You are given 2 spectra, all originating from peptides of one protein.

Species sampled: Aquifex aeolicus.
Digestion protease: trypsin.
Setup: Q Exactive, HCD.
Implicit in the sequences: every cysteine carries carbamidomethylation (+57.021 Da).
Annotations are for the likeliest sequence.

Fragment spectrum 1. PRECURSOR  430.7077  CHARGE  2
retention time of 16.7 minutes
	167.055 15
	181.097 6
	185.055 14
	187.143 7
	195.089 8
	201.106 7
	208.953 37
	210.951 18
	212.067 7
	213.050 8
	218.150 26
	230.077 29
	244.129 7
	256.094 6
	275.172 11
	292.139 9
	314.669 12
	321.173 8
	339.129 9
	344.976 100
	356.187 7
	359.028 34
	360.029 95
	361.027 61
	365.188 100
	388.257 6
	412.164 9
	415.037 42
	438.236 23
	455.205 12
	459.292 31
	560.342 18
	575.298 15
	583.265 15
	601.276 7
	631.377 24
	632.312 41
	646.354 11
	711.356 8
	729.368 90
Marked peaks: y2 +AK 218.15; y3 +G 275.17; y4 +Y 438.24; y5 +H 575.30; y6 +G 632.31; y7 +P 729.37; y7^2 365.19; a2 201.11; internal-PGH 292.14; internal-PGHY 455.21; internal-PGHYGA 583.27
Peptide candidates: {"MPGHYGAK": 0.99}

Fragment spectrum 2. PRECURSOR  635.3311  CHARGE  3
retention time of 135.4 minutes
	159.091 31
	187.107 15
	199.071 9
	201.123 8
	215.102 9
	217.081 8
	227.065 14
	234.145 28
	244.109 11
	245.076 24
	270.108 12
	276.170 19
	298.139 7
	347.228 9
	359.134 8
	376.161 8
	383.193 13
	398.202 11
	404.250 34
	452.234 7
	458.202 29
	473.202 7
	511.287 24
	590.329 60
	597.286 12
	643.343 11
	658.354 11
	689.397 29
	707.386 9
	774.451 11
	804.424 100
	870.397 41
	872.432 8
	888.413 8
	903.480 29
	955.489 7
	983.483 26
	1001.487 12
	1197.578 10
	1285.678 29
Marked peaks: y2 +SK 234.15; y3 +I 347.23; y4 +G 404.25; y5 +W 590.33; y6 +V 689.40; y7 +D 804.42; y12 1285.68; y12^2 643.34; y13^2 +K 707.39; b2 +ED 245.08; b8 888.41; b9 +L 1001.49; b2-H2O 227.07; b4-H2O 473.20; b8-H2O 870.40; b9-H2O 983.48; b11-H2O 1197.58; a2 217.08; internal-DV-CO 187.11; internal-IS 201.12; internal-DV 215.10; internal-WG 244.11; internal-PGD 270.11; internal-FK 276.17; internal-PGDL 383.19; internal-KPGD 398.20; internal-DVWG 458.20; internal-PGDLVD 597.29; imm. W 159.09
Peptide candidates: {"EDVFKPGDLVDVWGISK": 0.99}

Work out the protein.
Large ribosomal subunit protein uL3 (rplC, O66431).

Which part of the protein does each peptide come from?
EDVFKPGDLVDVWGISK (101-117), MPGHYGAK (163-170).

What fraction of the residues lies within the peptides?
Covered residues: 25/241 (10%).